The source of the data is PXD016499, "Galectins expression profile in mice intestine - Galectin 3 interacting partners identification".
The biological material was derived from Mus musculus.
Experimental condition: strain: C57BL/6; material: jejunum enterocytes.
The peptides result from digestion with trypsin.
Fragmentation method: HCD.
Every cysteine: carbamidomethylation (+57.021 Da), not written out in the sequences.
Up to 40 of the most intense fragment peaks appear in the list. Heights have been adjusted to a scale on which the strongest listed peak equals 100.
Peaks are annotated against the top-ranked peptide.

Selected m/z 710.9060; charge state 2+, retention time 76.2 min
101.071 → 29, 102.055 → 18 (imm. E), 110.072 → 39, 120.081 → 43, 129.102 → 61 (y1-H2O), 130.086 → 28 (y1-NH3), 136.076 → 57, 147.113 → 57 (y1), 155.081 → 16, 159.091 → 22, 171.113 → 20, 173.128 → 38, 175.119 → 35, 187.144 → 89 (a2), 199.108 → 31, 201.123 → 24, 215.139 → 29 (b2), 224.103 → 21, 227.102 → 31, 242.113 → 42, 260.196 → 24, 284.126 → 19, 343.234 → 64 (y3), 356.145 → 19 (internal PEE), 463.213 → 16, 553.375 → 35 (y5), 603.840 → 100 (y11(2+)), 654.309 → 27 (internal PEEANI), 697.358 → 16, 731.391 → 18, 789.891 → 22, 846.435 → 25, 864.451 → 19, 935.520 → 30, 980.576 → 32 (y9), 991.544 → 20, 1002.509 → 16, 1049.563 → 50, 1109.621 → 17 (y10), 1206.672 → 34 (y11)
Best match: TIPEEANIPIPVK, 0.99
Molecular formula: C65H109N15O20; Mass error: +0.1 ppm; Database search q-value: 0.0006; Protein: Peptidyl-glycine alpha-amidating monooxygenase (Pam, P97467); Order not fixed by the main ion series: T1-I2, E5-I8, P9-I10, P11-V12